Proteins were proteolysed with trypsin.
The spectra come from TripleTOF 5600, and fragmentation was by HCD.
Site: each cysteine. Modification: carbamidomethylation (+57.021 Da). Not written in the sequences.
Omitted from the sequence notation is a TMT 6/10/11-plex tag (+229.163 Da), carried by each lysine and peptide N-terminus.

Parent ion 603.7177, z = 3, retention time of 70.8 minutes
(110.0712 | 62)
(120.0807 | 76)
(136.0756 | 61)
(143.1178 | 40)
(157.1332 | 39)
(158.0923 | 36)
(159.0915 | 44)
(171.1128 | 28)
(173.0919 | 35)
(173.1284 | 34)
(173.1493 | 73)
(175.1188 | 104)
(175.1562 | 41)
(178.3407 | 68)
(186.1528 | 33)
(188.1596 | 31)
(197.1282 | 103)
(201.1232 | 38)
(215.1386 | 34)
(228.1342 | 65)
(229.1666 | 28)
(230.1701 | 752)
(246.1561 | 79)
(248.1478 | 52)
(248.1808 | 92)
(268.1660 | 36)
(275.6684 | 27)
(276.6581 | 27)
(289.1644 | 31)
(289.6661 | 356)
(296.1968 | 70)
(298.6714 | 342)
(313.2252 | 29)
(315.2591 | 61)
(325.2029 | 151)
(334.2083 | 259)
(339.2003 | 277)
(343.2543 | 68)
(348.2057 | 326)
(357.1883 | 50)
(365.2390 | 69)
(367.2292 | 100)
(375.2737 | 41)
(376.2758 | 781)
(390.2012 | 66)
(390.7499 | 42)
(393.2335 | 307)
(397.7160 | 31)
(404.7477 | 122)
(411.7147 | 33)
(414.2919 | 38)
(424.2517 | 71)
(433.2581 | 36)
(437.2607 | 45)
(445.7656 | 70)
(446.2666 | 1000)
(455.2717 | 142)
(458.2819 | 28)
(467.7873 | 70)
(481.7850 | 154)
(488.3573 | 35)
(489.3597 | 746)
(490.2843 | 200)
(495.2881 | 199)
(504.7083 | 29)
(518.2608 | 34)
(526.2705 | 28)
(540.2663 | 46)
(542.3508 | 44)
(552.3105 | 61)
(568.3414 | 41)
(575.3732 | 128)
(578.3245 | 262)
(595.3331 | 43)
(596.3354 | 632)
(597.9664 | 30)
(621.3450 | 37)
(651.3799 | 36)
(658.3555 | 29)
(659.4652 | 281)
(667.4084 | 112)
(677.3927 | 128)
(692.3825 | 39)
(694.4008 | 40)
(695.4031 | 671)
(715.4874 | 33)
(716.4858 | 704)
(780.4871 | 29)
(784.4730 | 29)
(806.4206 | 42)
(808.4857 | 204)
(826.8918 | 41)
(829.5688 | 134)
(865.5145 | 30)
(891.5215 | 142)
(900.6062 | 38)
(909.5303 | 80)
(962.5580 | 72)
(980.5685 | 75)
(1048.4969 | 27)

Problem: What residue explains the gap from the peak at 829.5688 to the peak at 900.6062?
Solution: Delta = 71.0374; match: alanine (A) (residue mass 71.0371).

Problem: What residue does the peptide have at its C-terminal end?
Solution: That is lysine (K).

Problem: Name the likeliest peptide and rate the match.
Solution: HGATVLTALGGILK, 0.99

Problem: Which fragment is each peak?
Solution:
b7-H2O²⁺: 446.27
y1: 376.28
intact tag: 230.17
y2: 489.36
y5: 716.49
b5: 695.40
b4: 596.34
b4-H2O²⁺: 289.67
b4²⁺: 298.67
b5²⁺: 348.21
y4: 659.47
b5-H2O²⁺: 339.20
b4-H2O: 578.32
b6: 808.49
b3: 495.29
b8-H2O²⁺: 481.79
b7-H2O: 891.52
b7²⁺: 455.27
y6: 829.57
b5-H2O: 677.39
b6²⁺: 404.75
a5: 667.41
internal LT-H2O: 197.13
b1: 367.23
b7: 909.53
b8: 980.57
b8-H2O: 962.56
b2: 424.25
internal LGG: 228.13
Imm-H: 110.07
b3²⁺: 248.15
a4: 568.34
internal LG-CO: 143.12
internal TV: 201.12
y7: 900.61
internal AT: 173.09
internal LT: 215.14
internal TV-CO: 173.13
internal LG: 171.11